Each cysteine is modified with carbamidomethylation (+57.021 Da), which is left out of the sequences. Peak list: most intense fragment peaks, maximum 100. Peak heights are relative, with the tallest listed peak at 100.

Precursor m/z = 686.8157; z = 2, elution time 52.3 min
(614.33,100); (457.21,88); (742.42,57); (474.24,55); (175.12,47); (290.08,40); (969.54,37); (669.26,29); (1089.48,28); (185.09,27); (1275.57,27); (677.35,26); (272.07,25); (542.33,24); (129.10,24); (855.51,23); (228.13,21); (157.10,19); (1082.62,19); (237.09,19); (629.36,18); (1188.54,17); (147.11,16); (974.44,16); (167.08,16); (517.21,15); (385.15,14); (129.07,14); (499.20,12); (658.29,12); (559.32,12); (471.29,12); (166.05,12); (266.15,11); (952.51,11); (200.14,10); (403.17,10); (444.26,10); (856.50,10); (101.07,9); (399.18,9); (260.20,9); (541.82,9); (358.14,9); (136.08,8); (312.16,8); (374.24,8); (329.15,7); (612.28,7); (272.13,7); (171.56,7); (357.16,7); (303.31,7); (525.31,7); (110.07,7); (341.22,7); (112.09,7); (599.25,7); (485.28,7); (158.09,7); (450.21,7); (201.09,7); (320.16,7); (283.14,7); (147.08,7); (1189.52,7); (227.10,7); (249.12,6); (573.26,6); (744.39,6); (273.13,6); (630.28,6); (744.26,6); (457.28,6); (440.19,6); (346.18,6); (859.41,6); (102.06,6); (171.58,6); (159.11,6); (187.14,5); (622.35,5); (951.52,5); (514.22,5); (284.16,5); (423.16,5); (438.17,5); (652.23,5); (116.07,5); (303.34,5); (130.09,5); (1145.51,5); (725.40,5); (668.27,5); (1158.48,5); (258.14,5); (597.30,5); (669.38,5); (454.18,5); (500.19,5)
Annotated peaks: 147.11 [y1 +K], 260.20 [y2 +I], 374.24 [y3 +N], 542.33 [y5 +PA], 629.36 [y6 +S], 744.39 [y7 +D], 859.41 [y8 +D], 974.44 [y9 +D], 1089.48 [y10 +D], 1188.54 [y11 +V], 1275.57 [y12 +S], 185.09 [b2 +PS], 284.16 [b3 +V], 399.18 [b4 +D], 514.22 [b5 +D], 744.26 [b7 +DD], 129.10 [y1-H2O], 130.09 [y1-NH3], 525.31 [y5-NH3], 167.08 [b2-H2O], 266.15 [b3-H2O], 157.10 [a2], 283.14 [internal-PAN]
First choice: PSVDDDDSPANIK
ID confidence: 0.99
Modifications: none | Elemental formula: C56H89N15O25 | Monoisotopic mass: 1371.6154 Da | Explained intensity: 23% | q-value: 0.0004 | Observed mass: 1371.617 Da

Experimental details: Digestion: trypsin. Fragmentation technique: HCD.